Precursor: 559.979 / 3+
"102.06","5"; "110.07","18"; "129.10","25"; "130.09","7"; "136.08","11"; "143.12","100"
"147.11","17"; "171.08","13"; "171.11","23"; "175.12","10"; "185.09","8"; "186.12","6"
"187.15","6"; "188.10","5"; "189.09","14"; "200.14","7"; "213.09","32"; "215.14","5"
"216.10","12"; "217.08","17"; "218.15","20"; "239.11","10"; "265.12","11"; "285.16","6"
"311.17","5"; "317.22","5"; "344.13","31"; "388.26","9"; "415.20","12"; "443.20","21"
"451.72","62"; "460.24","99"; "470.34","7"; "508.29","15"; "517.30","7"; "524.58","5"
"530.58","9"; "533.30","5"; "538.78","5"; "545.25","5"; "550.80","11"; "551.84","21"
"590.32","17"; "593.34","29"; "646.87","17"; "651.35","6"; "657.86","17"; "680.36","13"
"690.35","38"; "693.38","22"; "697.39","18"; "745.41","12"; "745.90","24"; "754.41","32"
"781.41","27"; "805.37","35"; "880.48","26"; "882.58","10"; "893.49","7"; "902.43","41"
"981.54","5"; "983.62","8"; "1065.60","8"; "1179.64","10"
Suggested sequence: GLNTLNGKVTYEAVAK
Confidence: weak, 50%
Other candidates: GLNTINGKVTYEAVAK [weak, 50%]
Mass alone cannot separate the I and L versions.
Precursor neutral mass: 1676.915 Da
Fragment annotation (best match): {"102.06": "immonium E", "129.10": "y1-H2O", "130.09": "y1-NH3", "136.08": "immonium Y", "143.12": "a2", "147.11": "y1", "171.11": "b2", "200.14": "y2-H2O", "218.15": "y2", "285.16": "b3", "317.22": "y3", "388.26": "y4", "517.30": "y5", "533.30": "y10^2", "590.32": "y11^2", "646.87": "y12^2", "680.36": "y6", "697.39": "y13^2", "745.41": "y14-H2O^2", "745.90": "y14-NH3^2", "754.41": "y14^2", "781.41": "y7", "880.48": "y8", "981.54": "b10-NH3", "1065.60": "y10", "1179.64": "y11"}
Another precursor seems to contribute: TDPDMVPGMR/2 at m/z 559.76, with y1 175.12, b2 217.08, y4 460.24, y6 690.35, y7 805.37, y8 902.43

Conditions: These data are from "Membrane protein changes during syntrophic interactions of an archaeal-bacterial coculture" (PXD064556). Organisms in this study: Nitratidesulfovibrio vulgaris str. Hildenborough and Methanococcus maripaludis S2. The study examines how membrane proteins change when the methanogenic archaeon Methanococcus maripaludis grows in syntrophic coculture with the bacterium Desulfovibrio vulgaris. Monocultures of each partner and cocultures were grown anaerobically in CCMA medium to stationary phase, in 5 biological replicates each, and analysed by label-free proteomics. Sample conditions: material: whole cells; medium: CCMA medium, anaerobic, 37 °C; time: stationary phase. The proteins were cleaved with trypsin. Precursors were fragmented using HCD; instrument: Orbitrap Exploris 480.